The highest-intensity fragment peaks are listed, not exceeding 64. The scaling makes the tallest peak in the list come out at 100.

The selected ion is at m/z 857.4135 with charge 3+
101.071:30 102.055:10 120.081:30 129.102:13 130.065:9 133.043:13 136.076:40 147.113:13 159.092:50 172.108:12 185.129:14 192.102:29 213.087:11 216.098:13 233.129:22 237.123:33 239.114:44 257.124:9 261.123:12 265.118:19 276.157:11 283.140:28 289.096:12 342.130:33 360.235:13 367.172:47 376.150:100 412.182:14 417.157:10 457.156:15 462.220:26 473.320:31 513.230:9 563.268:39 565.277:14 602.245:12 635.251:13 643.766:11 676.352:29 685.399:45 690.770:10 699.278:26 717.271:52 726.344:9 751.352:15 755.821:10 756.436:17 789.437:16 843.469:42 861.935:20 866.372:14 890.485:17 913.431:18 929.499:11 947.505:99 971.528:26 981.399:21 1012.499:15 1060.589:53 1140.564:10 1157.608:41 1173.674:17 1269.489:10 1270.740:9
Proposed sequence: THQPTWDDC[+57.0215]QQLLGTLLTGEEK [high, 99%]
Mods: carbamidomethylation on C9
Molecular formula: C110H172N30O39S
Theoretical neutral mass: 2569.2119 Da
Error: +2.6 ppm
Backbone bonds with an ion: 17 of 21
Neutral mass: 2569.219 Da
Termini: one end was not made by the enzyme
Peak labels: 101.071: immonium Q | 102.055: immonium E | 129.102: y_1-H2O | 133.043: immonium C(cam) | 147.113: y_1 | 159.092: immonium W | 239.114: b_2 | 257.124: int. QQ | 276.157: y_2 | 283.140: b_5++ | 289.096: int. C[+57.0215]Q | 367.172: b_3 | 417.157: int. C[+57.0215]QQ | 462.220: y_4 | 563.268: y_5 | 565.277: b_5 | 635.251: b_10++ | 676.352: y_6 | 690.770: b_11-NH3++ | 699.278: b_11++ | 751.352: b_6 | 755.821: b_12++ | 789.437: y_7 | 866.372: b_7 | 890.485: y_8 | 929.499: y_9-H2O | 947.505: y_9 | 981.399: b_8 | 1060.589: y_10 | 1173.674: y_11 | 1269.489: b_10

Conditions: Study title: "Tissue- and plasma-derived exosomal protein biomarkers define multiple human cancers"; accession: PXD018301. The study covers Homo sapiens and Mus musculus. Conditions of this sample: strain: AsPC-1 (pancreatic cancer cell line); material: exosomes from cell culture supernatant; extract: sequential ultracentrifugation, tryptic digest. Enzymatic digestion was performed using trypsin. The spectra were recorded with HCD fragmentation.